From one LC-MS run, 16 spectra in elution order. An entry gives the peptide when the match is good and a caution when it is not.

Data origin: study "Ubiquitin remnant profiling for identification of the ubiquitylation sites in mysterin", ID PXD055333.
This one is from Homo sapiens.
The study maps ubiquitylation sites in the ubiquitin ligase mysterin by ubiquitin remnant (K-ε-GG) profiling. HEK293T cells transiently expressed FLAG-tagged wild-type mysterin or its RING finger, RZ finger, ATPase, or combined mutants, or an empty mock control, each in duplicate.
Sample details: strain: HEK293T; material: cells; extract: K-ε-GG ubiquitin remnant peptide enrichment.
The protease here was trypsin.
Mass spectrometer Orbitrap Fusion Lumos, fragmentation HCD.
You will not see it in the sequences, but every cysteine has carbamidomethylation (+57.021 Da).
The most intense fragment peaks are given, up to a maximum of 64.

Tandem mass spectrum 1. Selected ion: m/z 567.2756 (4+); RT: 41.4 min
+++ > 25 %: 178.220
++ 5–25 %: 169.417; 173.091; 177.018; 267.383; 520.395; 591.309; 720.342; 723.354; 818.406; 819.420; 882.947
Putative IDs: {"TADSQETKESQK[GG]VELSESR": "40%", "TADSQETK[GG]ESQKVELSESR": "20%"}
Localization is not certain.
Labelled peaks under the best match: y5 = 591.31, y6 = 720.34, y7 = 819.42, b2 = 173.09

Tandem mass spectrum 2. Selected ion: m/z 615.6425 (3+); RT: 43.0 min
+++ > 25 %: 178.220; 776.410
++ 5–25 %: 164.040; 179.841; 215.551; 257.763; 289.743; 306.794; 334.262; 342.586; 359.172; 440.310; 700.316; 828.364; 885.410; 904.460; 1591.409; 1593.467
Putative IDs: {"NSHTIM[Oxidation]QIQCK[GG]GGLK": "85%", "NSHTIM[Oxidation]QIQCKGGLK[GG]": "5%"}
Localization is not certain.
Labelled peaks under the best match: y6 = 776.41, y7 = 904.46, b6 = 700.32, b7 = 828.36

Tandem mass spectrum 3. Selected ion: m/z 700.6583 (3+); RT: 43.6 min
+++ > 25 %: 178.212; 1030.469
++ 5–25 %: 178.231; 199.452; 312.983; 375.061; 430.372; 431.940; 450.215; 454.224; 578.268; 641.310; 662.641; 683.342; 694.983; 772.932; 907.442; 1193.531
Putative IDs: {"SIRPDNMSEYSK[GG]QM[Oxidation]QR": "90%"}
Labelled peaks: y3 = 450.22, y4 = 578.27, y6 = 907.44, y6++ = 454.22, b6 = 683.34, b9 = 1030.47, b10 = 1193.53, prec-NH3+++ = 694.98

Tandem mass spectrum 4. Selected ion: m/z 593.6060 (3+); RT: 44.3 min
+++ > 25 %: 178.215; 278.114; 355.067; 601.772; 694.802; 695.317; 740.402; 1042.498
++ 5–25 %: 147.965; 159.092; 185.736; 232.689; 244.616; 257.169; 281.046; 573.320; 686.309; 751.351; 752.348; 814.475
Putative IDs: {"YNIWCSTEHGNK[GG]R": "90%"}
Labelled peaks: y8 = 1042.50, y9++ = 601.77, y10++ = 694.80, y11++ = 751.35, b2 = 278.11, y10-NH3++ = 686.31, imm. W = 159.09

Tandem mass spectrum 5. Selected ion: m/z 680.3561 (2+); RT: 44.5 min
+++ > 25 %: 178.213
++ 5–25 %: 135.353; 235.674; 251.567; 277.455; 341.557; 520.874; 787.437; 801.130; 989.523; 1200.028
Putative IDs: {"LEQAMK[GG]EIQR": "60%"}
Labelled peaks: y5 = 787.44, y7 = 989.52

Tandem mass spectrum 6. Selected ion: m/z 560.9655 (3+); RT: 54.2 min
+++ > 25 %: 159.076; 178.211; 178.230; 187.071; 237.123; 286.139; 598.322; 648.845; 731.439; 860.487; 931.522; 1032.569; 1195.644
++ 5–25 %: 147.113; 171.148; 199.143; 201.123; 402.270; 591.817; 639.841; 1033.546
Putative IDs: {"DAVVTYTAESK[GG]GVVK": "99%"}
Labelled peaks: y1 = 147.11, y4 = 402.27, y6 = 731.44, y7 = 860.49, y8 = 931.52, y9 = 1032.57, y10 = 1195.64, y10++ = 598.32, y11++ = 648.85, b2 = 187.07, b3 = 286.14, y11-H2O++ = 639.84, a2 = 159.08, int(VV-CO) = 171.15, int(VV) = 199.14, int(VT) = 201.12

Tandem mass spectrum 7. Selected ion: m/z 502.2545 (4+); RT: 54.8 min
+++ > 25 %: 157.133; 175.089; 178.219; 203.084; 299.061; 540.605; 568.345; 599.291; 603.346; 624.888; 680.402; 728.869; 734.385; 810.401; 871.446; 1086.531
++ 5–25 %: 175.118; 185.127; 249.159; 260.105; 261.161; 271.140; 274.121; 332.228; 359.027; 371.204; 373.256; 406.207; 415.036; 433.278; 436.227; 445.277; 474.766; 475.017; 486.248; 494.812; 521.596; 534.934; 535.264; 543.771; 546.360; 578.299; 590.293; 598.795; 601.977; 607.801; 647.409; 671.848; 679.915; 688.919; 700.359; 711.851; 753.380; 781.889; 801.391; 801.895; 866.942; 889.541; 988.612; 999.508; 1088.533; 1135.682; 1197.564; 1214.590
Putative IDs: {"AMAIYK[GG]QSQHMTEVVR": "99%"}
Labelled peaks: y1 = 175.12, y3 = 373.26, y5 = 603.35, y6 = 734.39, y7 = 871.45, y7++ = 436.23, y8 = 999.51, y9 = 1086.53, y9++ = 543.77, y10 = 1214.59, y10++ = 607.80, y11++ = 728.87, y11+++ = 486.25, y12++ = 810.40, y12+++ = 540.61, y13++ = 866.94, y13+++ = 578.30, y14+++ = 601.98, b2 = 203.08, b3 = 274.12, y10-NH3 = 1197.56, y10-H2O++ = 598.80, y10-NH3++ = 599.29, y12-H2O++ = 801.39, y12-NH3++ = 801.90, a2 = 175.09, int(AI-CO) = 157.13, int(AI) = 185.13, int(K[GG]Q) = 371.20, int(YK[GG]) = 406.21

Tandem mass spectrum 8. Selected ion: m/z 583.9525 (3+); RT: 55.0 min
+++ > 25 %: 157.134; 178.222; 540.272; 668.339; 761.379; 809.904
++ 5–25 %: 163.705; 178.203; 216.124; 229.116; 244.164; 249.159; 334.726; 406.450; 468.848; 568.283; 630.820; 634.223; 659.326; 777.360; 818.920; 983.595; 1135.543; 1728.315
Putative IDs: {"MPWSITEKDMK[GG]NR": "85%"}
Labelled peaks: y5 = 777.36, y8 = 1135.54, y8++ = 568.28, y10++ = 668.34, y11++ = 761.38, y12++ = 809.90, y12+++ = 540.27, y10-H2O++ = 659.33

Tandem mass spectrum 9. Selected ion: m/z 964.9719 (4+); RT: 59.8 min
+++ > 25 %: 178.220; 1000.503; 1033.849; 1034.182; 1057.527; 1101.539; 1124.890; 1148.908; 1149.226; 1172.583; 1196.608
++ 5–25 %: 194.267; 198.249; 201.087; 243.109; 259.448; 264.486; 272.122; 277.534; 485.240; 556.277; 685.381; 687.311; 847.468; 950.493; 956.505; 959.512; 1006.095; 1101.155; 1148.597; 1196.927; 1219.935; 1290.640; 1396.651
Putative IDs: {"AEAAAAAMATPARPGEAEDAAERPLQDEPAAAAGPGK[GG]GR": "60%"}
Labelled peaks: y6 = 685.38, y30+++ = 1033.85, y31+++ = 1057.53, y33+++ = 1124.89, b2 = 201.09, b3 = 272.12, b6 = 485.24, b7 = 556.28, b8 = 687.31, y30+++ isotope = 1034.18

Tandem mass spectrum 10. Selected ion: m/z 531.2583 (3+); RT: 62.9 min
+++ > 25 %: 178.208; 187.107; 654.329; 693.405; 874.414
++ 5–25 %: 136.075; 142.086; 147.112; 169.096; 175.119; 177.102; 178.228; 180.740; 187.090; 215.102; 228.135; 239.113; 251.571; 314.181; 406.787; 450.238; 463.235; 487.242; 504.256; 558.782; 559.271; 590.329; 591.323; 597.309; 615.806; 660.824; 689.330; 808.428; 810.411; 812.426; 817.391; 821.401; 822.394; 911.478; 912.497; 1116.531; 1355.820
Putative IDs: {"DVFNK[GG]GYGFGM[Oxidation]VK": "99%"}
Labelled peaks: y1 = 147.11, y4 = 450.24, y5 = 597.31, y6 = 654.33, y7 = 817.39, y8 = 874.41, y9 = 1116.53, y9++ = 558.78, y10++ = 615.81, y11++ = 689.33, b2 = 215.10, y6-CH4SO = 590.33, y8-CH4SO = 810.41, a2 = 187.11, int(FNK[GG]) = 504.26, imm. Y = 136.08

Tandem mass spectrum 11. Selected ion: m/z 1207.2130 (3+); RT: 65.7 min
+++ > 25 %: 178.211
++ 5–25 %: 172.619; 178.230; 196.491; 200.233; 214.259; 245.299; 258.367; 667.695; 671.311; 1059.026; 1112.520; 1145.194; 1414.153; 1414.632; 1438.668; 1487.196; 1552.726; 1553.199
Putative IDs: {"GEVTEMFSYEESNPKDPAAVTESK[GG]EGTEASASK": "50%", "GEVTEMFSYEESNPKDPAAVTESKEGTEASASK[GG]": "5%"}
Localization is not certain.
Labelled peaks under the best match: y13 = 1438.67, y20++ = 1059.03, y27++ = 1487.20, y28++ = 1552.73, y31+++ = 1145.19

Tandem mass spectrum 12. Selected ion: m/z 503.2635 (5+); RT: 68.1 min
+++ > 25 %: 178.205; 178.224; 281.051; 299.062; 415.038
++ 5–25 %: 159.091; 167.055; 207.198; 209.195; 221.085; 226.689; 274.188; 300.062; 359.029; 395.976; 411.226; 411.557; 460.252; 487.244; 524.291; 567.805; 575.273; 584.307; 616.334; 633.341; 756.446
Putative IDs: {"GK[GG]WKPPMIDNPSYQGIWKPR": "60%", "GKWK[GG]PPMIDNPSYQGIWKPR": "30%"}
Localization is not certain.
Labelled peaks under the best match: y6 = 756.45, y8++ = 524.29, y9++ = 567.81, y10++ = 616.33, y10+++ = 411.23, b9++ = 584.31, imm. W = 159.09, y10+++ isotope = 411.56

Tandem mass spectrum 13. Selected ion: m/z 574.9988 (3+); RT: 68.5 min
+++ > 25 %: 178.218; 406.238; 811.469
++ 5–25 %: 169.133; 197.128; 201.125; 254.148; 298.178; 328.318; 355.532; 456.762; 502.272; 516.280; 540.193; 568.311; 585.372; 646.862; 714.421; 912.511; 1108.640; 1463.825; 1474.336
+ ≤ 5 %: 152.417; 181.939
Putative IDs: {"LSAMLVPVTPEVK[GG]PK": "75%", "LSAMLVPVTPEVKPK[GG]": "20%"}
Localization is not certain.
Labelled peaks under the best match: y4 = 585.37, y5 = 714.42, y6++ = 406.24, y7++ = 456.76, y9 = 1108.64, b2 = 201.13, b5 = 516.28, b8 = 811.47, b9 = 912.51, b3-H2O = 254.15, int(VP-CO) = 169.13, int(VP) = 197.13, int(PVT) = 298.18, int(PEVK[GG]) = 568.31

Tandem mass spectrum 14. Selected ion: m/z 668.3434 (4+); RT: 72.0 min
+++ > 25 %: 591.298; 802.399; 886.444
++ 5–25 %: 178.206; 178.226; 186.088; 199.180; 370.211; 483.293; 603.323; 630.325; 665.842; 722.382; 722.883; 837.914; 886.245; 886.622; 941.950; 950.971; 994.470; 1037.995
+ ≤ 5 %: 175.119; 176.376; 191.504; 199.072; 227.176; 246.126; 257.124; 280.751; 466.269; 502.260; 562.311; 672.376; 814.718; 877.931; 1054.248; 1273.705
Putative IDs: {"IIANALSSEPACLAEIEEDK[GG]ARR": "99%"}
Labelled peaks: y1 = 175.12, y9++ = 630.33, y10++ = 665.84, y11++ = 722.38, y12++ = 802.40, y13++ = 837.91, y14++ = 886.44, y14+++ = 591.30, y15++ = 950.97, y16++ = 994.47, y17++ = 1038.00, b2 = 227.18, b5 = 483.29, y14-NH3++ = 877.93, y15-H2O++ = 941.95, b5-NH3 = 466.27, a2 = 199.18, int(AN) = 186.09, int(ANA) = 257.12, int(IANA) = 370.21, y11++ isotope = 722.88

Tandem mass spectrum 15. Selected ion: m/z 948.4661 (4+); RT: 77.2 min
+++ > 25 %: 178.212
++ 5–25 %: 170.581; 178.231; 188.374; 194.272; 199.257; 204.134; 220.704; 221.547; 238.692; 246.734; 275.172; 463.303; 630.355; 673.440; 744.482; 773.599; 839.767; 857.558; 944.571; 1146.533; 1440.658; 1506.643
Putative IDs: {"HLVLPIALNK[GG]EGDEVGTGITDDNEDENSANQIAGK": "60%"}
Labelled peaks: y2 = 204.13, y3 = 275.17, y6 = 630.36, y11 = 1146.53, b4 = 463.30, b6 = 673.44, b7 = 744.48, b8 = 857.56

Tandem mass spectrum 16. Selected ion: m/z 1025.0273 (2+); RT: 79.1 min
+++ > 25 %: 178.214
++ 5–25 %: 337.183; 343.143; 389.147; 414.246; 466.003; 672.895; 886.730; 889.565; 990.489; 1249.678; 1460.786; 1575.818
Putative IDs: {"VTCIDPNPNFEK[GG]FLIK": "60%"}
Labelled peaks: y9 = 1249.68, y11 = 1460.79, y12 = 1575.82, b3-H2O = 343.14, int(CID) = 389.15